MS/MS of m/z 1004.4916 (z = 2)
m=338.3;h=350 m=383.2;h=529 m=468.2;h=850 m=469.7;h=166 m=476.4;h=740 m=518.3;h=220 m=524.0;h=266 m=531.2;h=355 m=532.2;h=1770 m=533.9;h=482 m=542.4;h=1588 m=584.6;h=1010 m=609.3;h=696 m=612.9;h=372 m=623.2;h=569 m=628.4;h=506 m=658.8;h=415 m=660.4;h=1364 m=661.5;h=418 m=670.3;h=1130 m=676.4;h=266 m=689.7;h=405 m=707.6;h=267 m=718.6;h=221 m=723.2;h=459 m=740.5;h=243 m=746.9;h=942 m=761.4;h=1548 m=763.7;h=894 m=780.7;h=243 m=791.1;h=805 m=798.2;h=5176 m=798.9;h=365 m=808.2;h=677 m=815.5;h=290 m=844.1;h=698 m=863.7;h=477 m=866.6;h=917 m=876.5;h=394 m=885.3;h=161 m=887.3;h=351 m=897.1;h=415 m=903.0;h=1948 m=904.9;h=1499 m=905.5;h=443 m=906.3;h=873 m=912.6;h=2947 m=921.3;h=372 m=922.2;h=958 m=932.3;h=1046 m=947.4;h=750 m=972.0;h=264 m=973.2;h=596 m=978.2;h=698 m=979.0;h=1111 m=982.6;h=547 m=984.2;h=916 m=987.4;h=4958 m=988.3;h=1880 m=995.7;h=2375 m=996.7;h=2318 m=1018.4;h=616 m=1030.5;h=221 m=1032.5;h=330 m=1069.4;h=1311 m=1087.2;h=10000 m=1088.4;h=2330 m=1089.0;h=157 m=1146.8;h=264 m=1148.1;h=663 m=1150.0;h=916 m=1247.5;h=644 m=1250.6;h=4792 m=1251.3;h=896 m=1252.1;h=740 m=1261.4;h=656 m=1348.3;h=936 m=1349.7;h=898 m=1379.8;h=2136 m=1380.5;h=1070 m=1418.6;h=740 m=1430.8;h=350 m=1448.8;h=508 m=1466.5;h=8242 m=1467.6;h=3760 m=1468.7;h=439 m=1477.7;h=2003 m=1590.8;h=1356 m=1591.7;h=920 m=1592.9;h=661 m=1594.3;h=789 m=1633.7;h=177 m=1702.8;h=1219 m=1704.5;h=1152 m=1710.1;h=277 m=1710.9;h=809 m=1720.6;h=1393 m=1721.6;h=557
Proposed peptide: NAIDKSEYPQTTELENR - firm
Monoisotopic mass: 2006.9545 Da
Share of listed intensity explained: 48%
Bond coverage: 10 of 16
Protein's organism: Eubacterium maltosivorans
Precursor neutral mass: 2006.969 Da
Residues the ladder does not order: N1-D4, Q10-T11, E15-R17
Identified fragments:
  531.2 y4
  542.4 b5
  660.4 y5
  661.5 y5 iso1
  740.5 b7-18
  761.4 y6
  798.2 y13^2
  903.0 y15-18^2
  921.3 b8
  995.7 precursor-18^2
  1018.4 b9
  1087.2 y9
  1088.4 y9 iso1
  1247.5 b11
  1250.6 y10
  1379.8 y11
  1448.8 y12-18
  1466.5 y12
  1467.6 y12 iso1
  1477.7 b13
  1590.8 b14
  1591.7 b14 iso1
  1702.8 b15-17

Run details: Sample origin: Eubacterium maltosivorans. Sample conditions: material: cells; time: late exponential phase. Protease used: trypsin. Recorded with CID fragmentation (instrument: LTQ Orbitrap). Fragment tolerance: 0.5 m/z.